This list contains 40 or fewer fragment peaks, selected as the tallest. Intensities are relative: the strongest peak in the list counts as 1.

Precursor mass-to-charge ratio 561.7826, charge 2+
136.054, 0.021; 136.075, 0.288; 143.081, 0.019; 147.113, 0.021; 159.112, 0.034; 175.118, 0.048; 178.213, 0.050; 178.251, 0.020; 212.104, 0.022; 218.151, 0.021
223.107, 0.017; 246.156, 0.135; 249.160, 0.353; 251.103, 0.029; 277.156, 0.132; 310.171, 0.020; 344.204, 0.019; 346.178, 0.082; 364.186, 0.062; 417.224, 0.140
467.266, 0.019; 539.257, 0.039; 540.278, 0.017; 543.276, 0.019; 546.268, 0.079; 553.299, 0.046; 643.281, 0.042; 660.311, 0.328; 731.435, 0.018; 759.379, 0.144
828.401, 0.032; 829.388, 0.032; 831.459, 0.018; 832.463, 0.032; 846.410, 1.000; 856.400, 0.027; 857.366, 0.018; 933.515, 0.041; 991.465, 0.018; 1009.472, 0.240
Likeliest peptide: IYSVNEGNAR (99%)
Mods: none; Monoisotopic mass: 1121.5465 Da; Mass error: +3.7 ppm; Cleavages seen: 8 of 9
Annotated peaks: y8 = 846.410, a2 = 249.160, y6 = 660.311, imm(Y) = 136.075, y9 = 1009.472, y7 = 759.379, y4 = 417.224, y2 = 246.156, b2 = 277.156, b3-H2O = 346.178, y5 = 546.268, b3 = 364.186, y1 = 175.118, y6-NH3 = 643.281, y8-NH3 = 829.388, y8-H2O = 828.401, internal-YS = 251.103, y9-H2O = 991.465, internal-YS-CO = 223.107

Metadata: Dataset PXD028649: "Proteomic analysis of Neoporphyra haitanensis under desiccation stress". Origin (species): Pyropia haitanensis. The digest was prepared with trypsin. Precursors were fragmented using HCD; instrument: Orbitrap Fusion Lumos.